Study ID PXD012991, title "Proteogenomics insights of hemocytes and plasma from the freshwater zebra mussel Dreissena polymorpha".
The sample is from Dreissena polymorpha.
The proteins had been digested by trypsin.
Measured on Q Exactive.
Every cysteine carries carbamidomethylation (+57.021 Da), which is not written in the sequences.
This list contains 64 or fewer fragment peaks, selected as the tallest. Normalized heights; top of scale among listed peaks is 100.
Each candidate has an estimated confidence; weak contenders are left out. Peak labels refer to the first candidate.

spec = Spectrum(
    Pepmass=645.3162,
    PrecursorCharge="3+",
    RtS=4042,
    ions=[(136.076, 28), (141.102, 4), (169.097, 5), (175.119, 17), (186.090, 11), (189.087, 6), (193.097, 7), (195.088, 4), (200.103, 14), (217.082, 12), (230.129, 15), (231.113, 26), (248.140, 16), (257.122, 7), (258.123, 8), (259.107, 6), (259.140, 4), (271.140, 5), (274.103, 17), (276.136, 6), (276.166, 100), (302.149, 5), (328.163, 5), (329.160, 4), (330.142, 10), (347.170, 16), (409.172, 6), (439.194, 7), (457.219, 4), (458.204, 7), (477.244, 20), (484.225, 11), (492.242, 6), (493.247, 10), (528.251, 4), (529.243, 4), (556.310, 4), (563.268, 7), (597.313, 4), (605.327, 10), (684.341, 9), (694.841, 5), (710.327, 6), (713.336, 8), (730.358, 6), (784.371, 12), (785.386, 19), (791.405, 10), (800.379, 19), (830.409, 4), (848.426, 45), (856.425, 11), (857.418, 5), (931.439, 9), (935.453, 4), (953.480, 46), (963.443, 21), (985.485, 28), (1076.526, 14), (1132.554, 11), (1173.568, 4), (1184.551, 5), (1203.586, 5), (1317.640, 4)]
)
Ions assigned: 175.119 y1, 276.166 y2, 492.242 y4, 605.327 y5, 791.405 y6, 848.426 y7, 985.485 y8, 493.247 y8²⁺, 1132.554 y9, 1203.586 y10, 1317.640 y11, 694.841 y12²⁺, 730.358 y13²⁺, 276.136 b2, 347.170 b3, 259.140 y2-NH3, 830.409 y7-H2O, 785.386 y14-H2O²⁺, 258.123 b2-H2O, 259.107 b2-NH3, 329.160 b3-H2O, 330.142 b3-NH3, 457.219 b4-H2O, 458.204 b4-NH3, 529.243 b5-NH3, 713.336 b7-H2O, 784.371 b8-H2O, 931.439 b9-H2O, 563.268 b11-H2O²⁺, 248.140 a2, 189.087 internal TD-CO, 195.088 internal HG, 200.103 internal AQ, 217.082 internal TD, 271.140 internal AQA, 328.163 internal AANA
Call: QFAQAANAFHGWLTDTR (99%)
Chemical formula: C87H124N26O25; Bond coverage: 14 of 16; Precursor neutral mass: 1932.927 Da; Residues the ladder does not order: Q1-F2, T14-D15